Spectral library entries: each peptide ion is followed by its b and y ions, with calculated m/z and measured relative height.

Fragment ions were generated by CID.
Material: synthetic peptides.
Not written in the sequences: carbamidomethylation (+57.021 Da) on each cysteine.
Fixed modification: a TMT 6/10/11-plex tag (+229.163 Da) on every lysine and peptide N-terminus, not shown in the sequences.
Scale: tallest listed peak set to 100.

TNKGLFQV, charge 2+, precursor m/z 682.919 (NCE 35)
1. 331.218 [2] = b1
2. 393.213 [1] = y3
3. 430.274 [5] = b4²⁺
4. 445.261 [2] = b2
5. 486.816 [24] = b5²⁺
6. 560.350 [46] = b6²⁺
7. 624.379 [100] = b7²⁺
8. 802.519 [2] = b3
9. 859.540 [2] = b4
10. 920.577 [3] = y6
11. 972.624 [6] = b5
12. 1034.620 [5] = y7
13. 1119.693 [6] = b6

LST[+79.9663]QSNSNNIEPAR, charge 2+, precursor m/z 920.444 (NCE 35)
1. 343.209 [82] = y3
2. 430.286 [8] = b2
3. 450.730 [3] = y8²⁺
4. 472.251 [13] = y4
5. 585.336 [7] = y5
6. 611.300 [9] = b3
7. 615.297 [3] = y11²⁺
8. 699.378 [15] = y6
9. 739.359 [8] = b4
10. 749.320 [9] = y13²⁺
11. 813.421 [24] = y7
12. 826.391 [26] = b5
13. 900.453 [21] = y8
14. 940.434 [4] = b6
15. 1014.496 [22] = y9
16. 1027.466 [4] = b7
17. 1101.528 [28] = y10
18. 1141.509 [10] = b8
19. 1229.587 [100] = y11
20. 1255.552 [4] = b9
21. 1368.636 [23] = b10
22. 1497.633 [30] = y13
23. 1594.731 [1] = b12
24. 1665.768 [4] = b13

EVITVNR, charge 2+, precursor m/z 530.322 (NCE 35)
1. 175.119 [38] = y1
2. 289.162 [10] = y2
3. 351.219 [1] = y6²⁺
4. 359.213 [78] = b1
5. 388.230 [15] = y3
6. 458.281 [61] = b2
7. 489.278 [32] = y4
8. 571.365 [70] = b3
9. 602.362 [59] = y5
10. 672.413 [100] = b4
11. 701.430 [96] = y6
12. 771.481 [59] = b5
13. 885.524 [79] = b6

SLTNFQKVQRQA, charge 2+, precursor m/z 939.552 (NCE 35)
1. 374.215 [6] = y3
2. 479.803 [2] = y6²⁺
3. 502.273 [11] = y4
4. 531.334 [14] = b3
5. 601.342 [15] = y5
6. 617.367 [8] = y8²⁺
7. 639.385 [7] = b7²⁺
8. 645.377 [25] = b4
9. 674.388 [10] = y9²⁺
10. 688.919 [20] = b8²⁺
11. 724.912 [3] = y10²⁺
12. 752.948 [26] = b9²⁺
13. 781.454 [2] = y11²⁺
14. 792.445 [16] = b5
15. 830.999 [88] = b10²⁺
16. 895.028 [100] = b11²⁺
17. 920.504 [16] = b6
18. 958.600 [20] = y6
19. 1086.658 [16] = y7
20. 1233.727 [17] = y8
21. 1277.762 [13] = b7
22. 1347.769 [27] = y9
23. 1376.830 [13] = b8
24. 1504.889 [10] = b9
25. 1660.990 [1] = b10